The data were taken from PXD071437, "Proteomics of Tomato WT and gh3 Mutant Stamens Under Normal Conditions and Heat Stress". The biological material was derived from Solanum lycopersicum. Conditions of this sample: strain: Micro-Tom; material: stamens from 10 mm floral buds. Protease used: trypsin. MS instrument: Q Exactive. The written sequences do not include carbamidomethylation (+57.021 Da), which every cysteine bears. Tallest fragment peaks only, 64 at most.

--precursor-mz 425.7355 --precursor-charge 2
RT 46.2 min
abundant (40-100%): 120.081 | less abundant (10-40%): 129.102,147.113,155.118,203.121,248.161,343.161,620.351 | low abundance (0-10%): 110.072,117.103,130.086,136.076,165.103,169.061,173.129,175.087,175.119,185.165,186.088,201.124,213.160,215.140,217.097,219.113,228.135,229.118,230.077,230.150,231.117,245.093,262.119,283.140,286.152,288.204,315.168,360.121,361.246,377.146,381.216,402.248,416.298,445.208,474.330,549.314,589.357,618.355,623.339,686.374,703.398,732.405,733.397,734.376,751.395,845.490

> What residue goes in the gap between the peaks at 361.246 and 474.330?
The gap is 113.084, which matches leucine or isoleucine (L/I), residue mass 113.084.

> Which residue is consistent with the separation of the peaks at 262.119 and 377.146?
The gap equals 115.027 and corresponds to aspartate (D), which has a residue mass of 115.027.

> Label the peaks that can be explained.
- imm F, 120.081
- y1-H2O, 129.102
- y1-NH3, 130.086
- y1, 147.113
- internal DL-CO, 201.124
- internal IT, 215.140
- internal DL, 229.118
- internal ND, 230.077
- y2-H2O, 230.150
- b2-NH3, 245.093
- y2, 248.161
- b2, 262.119
- internal NDL, 343.161
- b3-NH3, 360.121
- y3, 361.246
- b3, 377.146
- y4, 474.330
- y5, 589.357
- y6-NH3, 686.374
- y6, 703.398

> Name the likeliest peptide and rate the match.
FNDLITK
How sure: 99%
Lower-ranked matches: n/a

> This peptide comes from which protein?
6,7-dimethyl-8-ribityllumazine synthase (A0A3Q7JYM5), residues 106 to 112 (shared; other genes: 1).

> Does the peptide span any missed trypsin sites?
There are none.

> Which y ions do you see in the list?
y1, y2, y3, y4, y5 and y6.

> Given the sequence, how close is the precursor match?
Calculated m/z: 425.7371; error: -3.7 ppm.